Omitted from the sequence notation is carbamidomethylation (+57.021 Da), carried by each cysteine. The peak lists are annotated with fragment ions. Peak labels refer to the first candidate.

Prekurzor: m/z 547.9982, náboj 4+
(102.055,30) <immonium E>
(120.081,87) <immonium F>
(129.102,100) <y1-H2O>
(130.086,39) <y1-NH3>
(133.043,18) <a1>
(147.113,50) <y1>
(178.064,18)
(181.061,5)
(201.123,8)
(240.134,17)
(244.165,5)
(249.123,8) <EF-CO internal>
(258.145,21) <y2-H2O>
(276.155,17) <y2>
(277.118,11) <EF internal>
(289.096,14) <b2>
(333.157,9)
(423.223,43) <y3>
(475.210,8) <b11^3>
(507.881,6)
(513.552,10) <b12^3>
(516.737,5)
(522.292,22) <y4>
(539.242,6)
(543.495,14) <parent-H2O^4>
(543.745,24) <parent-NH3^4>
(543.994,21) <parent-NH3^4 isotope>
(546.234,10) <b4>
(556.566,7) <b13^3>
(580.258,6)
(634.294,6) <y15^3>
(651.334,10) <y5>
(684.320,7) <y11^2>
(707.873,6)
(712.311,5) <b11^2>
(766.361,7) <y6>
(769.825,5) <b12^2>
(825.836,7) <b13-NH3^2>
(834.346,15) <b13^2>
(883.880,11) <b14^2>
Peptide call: CQKEFEKDKDDDEVFEK (99%)
Modified residues: only the fixed ones
Molecular formula: C93H141N23O36S
Monoisotopic mass: 2187.9630 Da
Cleavages seen: 9 of 16
Source protein: Eukaryotic translation initiation factor 4 gamma 1 (EIF4G1, Q04637)
Location: 847-863
Measured neutral mass: 2187.964 Da
Stretches of unproven order: C1-Q2, K3-E4, F5-E6, K7-D11

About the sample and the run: The sample comes from Homo sapiens. Recorded for this sample: method: strong cation exchange fractionation; extract: strong cation exchange peptide fraction; fraction: SCX fraction 5. Proteins were digested with trypsin. Fragmentation | HCD.